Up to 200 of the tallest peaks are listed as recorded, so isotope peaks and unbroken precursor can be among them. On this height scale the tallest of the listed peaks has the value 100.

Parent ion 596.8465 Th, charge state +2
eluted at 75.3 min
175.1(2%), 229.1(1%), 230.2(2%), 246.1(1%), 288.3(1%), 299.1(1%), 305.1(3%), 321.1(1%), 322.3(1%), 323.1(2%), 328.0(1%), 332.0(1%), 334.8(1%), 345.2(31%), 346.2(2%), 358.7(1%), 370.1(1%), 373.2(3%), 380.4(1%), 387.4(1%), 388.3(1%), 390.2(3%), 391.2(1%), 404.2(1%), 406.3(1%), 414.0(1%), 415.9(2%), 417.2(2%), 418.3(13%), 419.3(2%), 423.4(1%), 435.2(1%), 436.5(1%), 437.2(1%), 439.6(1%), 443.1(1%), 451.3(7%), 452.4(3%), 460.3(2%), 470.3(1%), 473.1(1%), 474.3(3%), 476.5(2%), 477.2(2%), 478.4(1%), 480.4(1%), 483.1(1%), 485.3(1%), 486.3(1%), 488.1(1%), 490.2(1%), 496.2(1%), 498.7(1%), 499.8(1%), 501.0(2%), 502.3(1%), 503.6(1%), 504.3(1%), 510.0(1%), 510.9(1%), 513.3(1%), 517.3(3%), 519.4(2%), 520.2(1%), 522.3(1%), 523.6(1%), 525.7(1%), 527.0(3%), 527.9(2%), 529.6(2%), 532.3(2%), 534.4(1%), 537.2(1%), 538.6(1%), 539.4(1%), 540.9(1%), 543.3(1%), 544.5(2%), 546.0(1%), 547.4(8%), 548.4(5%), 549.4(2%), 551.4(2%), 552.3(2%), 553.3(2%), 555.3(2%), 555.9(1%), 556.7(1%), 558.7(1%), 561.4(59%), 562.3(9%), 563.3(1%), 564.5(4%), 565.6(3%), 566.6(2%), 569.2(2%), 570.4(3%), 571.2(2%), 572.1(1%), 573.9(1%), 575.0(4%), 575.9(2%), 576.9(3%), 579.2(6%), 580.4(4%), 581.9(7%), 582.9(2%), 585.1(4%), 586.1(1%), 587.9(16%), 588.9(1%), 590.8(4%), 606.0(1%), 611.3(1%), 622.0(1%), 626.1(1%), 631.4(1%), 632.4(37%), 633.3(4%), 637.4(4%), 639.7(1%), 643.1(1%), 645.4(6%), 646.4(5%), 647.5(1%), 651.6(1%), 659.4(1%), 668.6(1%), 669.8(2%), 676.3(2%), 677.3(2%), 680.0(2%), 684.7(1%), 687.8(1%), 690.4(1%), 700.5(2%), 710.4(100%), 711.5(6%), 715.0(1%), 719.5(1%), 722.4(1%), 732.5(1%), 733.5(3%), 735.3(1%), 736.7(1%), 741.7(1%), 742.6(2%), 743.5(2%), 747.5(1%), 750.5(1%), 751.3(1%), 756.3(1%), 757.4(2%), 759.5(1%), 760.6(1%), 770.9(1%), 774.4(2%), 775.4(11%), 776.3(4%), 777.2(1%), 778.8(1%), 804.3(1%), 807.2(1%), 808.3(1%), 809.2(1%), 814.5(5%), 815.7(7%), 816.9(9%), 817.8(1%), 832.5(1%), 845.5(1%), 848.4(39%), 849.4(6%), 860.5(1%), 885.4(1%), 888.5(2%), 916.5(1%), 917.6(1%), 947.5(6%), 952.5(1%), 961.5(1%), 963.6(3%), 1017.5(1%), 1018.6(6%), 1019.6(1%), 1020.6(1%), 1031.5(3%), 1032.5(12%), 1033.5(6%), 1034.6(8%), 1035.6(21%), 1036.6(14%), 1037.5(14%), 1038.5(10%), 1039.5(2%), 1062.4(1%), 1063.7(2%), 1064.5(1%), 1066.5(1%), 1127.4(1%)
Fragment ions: 175.1 y1, 345.2 y3, 460.3 y4, 561.4 y5, 676.3 y6, 775.4 y7, 418.3 b1, 517.3 b2, 632.4 b3, 733.5 b4, 848.4 b5, 947.5 b6, 1018.6 b7, 390.2 a1, 587.9 precursor-H2O^2, 419.3 b1 13C, 562.3 y5 13C, 633.3 b3 13C, 776.3 y7 13C, 849.4 b5 13C, 1019.6 b7 13C
First choice: (tmtpro)-LVDTDVAR (0.99)
Precursor error: +0.0 ppm
Share of listed intensity explained: 35%
From protein: Exonuclease 1 (EXO1, Q9UQ84)

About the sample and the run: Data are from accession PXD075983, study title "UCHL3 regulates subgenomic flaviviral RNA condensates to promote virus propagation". The origin of the sample is Homo sapiens. The sample: strain: HEK293; material: streptavidin pulldown of cell lysate; extract: biotinylated proteins (BASU proximity labelling, streptavidin enrichment); mixed conditions: ZIKV sfRNA-BoxB or control RNA motif, Zika virus or mock infection. The enzyme used for digestion was trypsin. MS2 spectra: CID, acquired on Q Exactive HF. MS2 resolution: low (0.5 m/z tolerance).